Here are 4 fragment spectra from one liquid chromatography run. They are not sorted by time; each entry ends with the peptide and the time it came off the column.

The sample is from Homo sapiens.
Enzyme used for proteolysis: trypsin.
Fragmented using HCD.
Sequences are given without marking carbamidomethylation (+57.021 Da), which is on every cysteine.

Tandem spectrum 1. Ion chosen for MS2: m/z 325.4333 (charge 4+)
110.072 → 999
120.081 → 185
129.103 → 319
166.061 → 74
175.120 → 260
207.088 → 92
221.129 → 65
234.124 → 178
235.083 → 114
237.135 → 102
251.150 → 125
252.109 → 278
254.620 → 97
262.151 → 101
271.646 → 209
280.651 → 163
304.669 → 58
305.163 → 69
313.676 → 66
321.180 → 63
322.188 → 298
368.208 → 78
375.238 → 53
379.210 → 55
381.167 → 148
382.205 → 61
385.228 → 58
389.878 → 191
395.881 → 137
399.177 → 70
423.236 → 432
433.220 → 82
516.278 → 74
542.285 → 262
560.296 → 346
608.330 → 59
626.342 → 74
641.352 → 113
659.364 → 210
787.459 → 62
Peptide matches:
- IHNFKVHTFR 0.99
What each peak is: 110.072 [immonium H], 120.081 [immonium F], 175.120 [y(1)], 237.135 [internal-VH], 251.150 [b(2)], 252.109 [internal-HN], 271.646 [y(4)-H2O++], 280.651 [y(4)++], 305.163 [y(2)-NH3], 321.180 [precursor-NH3++++], 322.188 [y(2)], 375.238 [internal-FKV], 385.228 [y(6)-H2O++], 395.881 [y(9)+++], 399.177 [internal-HNF], 423.236 [y(3)], 516.278 [y(8)-NH3++], 542.285 [y(4)-H2O], 560.296 [y(4)], 641.352 [y(5)-H2O], 659.364 [y(5)], 787.459 [y(6)]
Retention time: 29.0 min

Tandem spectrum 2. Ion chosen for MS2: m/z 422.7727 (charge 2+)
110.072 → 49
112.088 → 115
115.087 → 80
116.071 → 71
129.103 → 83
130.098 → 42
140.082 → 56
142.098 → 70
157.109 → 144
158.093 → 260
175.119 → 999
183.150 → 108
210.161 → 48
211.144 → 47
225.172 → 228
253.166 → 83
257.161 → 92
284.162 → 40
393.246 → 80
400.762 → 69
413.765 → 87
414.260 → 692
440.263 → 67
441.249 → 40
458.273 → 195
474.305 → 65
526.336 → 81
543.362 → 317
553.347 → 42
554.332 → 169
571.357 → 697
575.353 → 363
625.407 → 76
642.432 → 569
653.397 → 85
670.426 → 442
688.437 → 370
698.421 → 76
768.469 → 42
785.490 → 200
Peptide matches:
- RLTSLVR 0.99
What each peak is: 112.088 [immonium R-NH3], 157.109 [y(1)-H2O], 158.093 [y(1)-NH3], 175.119 [y(1)], 253.166 [b(2)-NH3], 257.161 [y(2)-NH3], 413.765 [precursor-H2O++], 414.260 [precursor-NH3++], 440.263 [b(4)-H2O], 441.249 [b(4)-NH3], 458.273 [b(4)], 474.305 [y(4)], 543.362 [a(5)], 553.347 [b(5)-H2O], 554.332 [b(5)-NH3], 571.357 [b(5)], 575.353 [y(5)], 642.432 [a(6)], 653.397 [b(6)-NH3], 670.426 [b(6)], 688.437 [y(6)]
Retention time: 29.2 min

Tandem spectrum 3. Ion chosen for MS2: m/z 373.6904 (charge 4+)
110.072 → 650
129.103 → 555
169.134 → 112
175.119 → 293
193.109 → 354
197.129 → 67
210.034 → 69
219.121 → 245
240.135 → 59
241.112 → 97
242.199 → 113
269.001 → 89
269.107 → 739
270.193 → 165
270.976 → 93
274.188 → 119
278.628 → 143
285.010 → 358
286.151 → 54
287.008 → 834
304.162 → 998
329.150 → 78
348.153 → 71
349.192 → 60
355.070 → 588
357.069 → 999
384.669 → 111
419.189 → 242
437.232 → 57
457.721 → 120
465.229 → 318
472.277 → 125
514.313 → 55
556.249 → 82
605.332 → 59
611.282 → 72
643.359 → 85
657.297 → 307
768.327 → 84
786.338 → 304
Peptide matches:
- HMPVLKETHDER 0.99
What each peak is: 110.072 [immonium H], 169.134 [internal-PV-CO], 175.119 [y(1)], 197.129 [internal-PV], 241.112 [a(2)], 269.107 [b(2)], 278.628 [y(4)++], 286.151 [y(2)-H2O], 304.162 [y(2)], 329.150 [y(5)++], 348.153 [b(3)-H2O], 384.669 [y(6)-H2O++], 419.189 [y(3)], 437.232 [a(4)], 457.721 [y(7)++], 465.229 [b(4)], 472.277 [internal-LKET], 556.249 [y(4)], 657.297 [y(5)], 768.327 [y(6)-H2O], 786.338 [y(6)]
Retention time: 24.1 min

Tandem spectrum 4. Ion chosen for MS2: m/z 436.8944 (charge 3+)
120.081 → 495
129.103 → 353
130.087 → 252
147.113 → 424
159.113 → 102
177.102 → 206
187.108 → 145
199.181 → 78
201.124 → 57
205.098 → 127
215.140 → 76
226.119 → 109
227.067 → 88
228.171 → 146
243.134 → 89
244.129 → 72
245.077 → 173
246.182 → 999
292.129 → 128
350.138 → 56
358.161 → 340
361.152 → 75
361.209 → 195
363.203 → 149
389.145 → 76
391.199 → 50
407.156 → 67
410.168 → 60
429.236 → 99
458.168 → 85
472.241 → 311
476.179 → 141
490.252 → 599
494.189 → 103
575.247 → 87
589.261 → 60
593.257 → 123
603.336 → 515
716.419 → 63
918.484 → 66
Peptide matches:
- VSGFSDLIEDVK 0.99
What each peak is: 120.081 [immonium F], 129.103 [y(1)-H2O], 130.087 [y(1)-NH3], 147.113 [y(1)], 159.113 [a(2)], 177.102 [internal-GF-CO], 187.108 [b(2)], 205.098 [internal-GF], 215.140 [internal-IE-CO], 226.119 [b(3)-H2O], 227.067 [internal-ED-H2O], 228.171 [y(2)-H2O], 243.134 [internal-IE], 244.129 [b(3)], 245.077 [internal-ED], 246.182 [y(2)], 292.129 [internal-SGF], 350.138 [internal-FSD], 358.161 [internal-IED], 361.209 [y(3)], 363.203 [a(4)], 391.199 [b(4)], 407.156 [internal-GFSD], 429.236 [internal-SDLI], 472.241 [y(4)-H2O], 490.252 [y(4)], 575.247 [b(6)-H2O], 593.257 [b(6)], 603.336 [y(5)], 716.419 [y(6)], 918.484 [y(8)]
Retention time: 51.2 min